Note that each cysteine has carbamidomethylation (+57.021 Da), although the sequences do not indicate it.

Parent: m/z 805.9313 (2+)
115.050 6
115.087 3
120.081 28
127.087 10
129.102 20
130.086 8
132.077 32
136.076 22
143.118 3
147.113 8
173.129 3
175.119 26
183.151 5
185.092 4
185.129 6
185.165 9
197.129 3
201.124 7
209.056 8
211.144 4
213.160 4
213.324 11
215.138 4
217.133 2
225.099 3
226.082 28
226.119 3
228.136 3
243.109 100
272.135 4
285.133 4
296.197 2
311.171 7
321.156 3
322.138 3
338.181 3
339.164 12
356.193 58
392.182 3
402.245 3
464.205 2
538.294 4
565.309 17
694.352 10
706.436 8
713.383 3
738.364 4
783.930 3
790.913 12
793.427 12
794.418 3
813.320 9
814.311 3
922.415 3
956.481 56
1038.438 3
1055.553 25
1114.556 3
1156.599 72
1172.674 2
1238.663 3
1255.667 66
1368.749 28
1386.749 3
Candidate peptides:
1) NQIVTVYVEYLNR, probability 0.99
Calculated mass: 1609.8464 Da
Precursor error: +1.0 ppm
Bond coverage: 10 of 12
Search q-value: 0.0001
Protein's organism: Dreissena polymorpha
Precursor neutral mass: 1609.848 Da
Order taken from the database: N1-Q2, L11-N12
Peaks accounted for: 243.11 b2 | 1156.60 y9 | 1255.67 y10 | 356.19 b3 | 956.48 y7 | 1368.75 y11 | 226.08 b2-NH3 | 175.12 y1 | 1055.55 y8 | 136.08 immonium Y | 565.31 y4 | 339.16 b3-NH3 | 793.43 y6 | 694.35 y5 | 185.17 IV-CO internal | 201.12 VT internal | 272.14 y2-NH3 | 538.29 b5-H2O | 213.16 IV internal | 225.10 b2-H2O | 392.18 YVE internal | 338.18 b3-H2O | 173.13 VT-CO internal | 402.25 y3 | 228.14 LN internal

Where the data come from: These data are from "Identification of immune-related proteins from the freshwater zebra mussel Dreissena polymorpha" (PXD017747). Species sampled: Dreissena polymorpha. Cleavage enzyme: trypsin. Run on Q Exactive HF.